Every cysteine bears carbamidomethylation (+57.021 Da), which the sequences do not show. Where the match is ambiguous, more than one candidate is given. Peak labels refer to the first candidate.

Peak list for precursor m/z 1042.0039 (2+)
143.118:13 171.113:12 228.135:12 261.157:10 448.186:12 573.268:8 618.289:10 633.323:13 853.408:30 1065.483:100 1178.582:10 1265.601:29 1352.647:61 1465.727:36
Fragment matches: 143.12 (a2) | 171.11 (b2) | 228.14 (b3) | 261.16 (y2) | 618.29 (b7) | 633.32 (y6) | 853.41 (y8) | 1065.48 (y10) | 1178.58 (y11) | 1265.60 (y12) | 1352.65 (y13) | 1465.73 (y14)
Best hit: AVGADGFISSLPDGYGTDVNK
Estimated confidence: near certain
Formula: C91H139N23O33; Calculated mass: 2081.9906 Da; Explained intensity: 94%; Bonds covered: 10 of 20; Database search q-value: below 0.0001; Residues whose order the peaks leave open: A1-V2, A4-F7, P12-D13, G14-Y15, G16-V19, N20-K21

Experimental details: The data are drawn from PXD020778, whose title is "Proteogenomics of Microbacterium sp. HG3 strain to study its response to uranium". Organism: Microbacterium sp. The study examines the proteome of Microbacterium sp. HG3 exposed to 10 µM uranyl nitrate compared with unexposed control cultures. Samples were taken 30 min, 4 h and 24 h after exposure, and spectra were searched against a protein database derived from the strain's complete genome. The sample: strain: HG3. Enzyme: trypsin. Mass spectrometer used: Q Exactive HF.